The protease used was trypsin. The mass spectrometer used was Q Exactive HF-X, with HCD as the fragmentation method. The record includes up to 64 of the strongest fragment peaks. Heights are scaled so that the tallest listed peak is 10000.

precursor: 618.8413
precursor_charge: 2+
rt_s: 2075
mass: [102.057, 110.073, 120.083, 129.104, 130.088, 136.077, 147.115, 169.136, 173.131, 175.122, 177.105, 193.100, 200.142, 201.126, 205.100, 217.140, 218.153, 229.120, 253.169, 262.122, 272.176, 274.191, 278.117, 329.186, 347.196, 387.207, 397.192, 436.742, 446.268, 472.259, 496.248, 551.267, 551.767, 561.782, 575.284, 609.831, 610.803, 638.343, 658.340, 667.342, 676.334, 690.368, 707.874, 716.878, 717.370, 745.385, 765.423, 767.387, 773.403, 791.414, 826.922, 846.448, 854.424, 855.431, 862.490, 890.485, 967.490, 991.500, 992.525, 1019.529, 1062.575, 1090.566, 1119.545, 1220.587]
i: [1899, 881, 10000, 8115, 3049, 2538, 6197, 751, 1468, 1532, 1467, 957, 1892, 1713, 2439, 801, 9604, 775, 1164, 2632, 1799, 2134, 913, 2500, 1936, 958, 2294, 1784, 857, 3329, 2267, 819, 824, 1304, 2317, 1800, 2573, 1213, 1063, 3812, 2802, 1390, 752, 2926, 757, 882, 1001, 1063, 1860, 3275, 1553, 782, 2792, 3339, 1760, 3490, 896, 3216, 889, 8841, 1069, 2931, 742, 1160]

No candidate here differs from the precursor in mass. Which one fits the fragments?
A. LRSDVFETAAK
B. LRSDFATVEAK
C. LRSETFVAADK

B, namely LRSDFATVEAK.

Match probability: 99%
Matched peaks:
147.115  y1
218.153  y2
347.196  y3
446.268  y4
765.423  y7
967.490  y9
472.259  b4
690.368  b6
791.414  b7
890.485  b8
1019.529  b9
1090.566  b10
129.104  y1-H2O
130.088  y1-NH3
200.142  y2-H2O
201.126  y2-NH3
329.186  y3-H2O
253.169  b2-NH3
773.403  b7-H2O
387.207  b7-H2O(2+)
436.742  b8-H2O(2+)
862.490  a8
1062.575  a10
609.831  parent-H2O(2+)
229.120  VE internal
102.057  imm. E
120.083  imm. F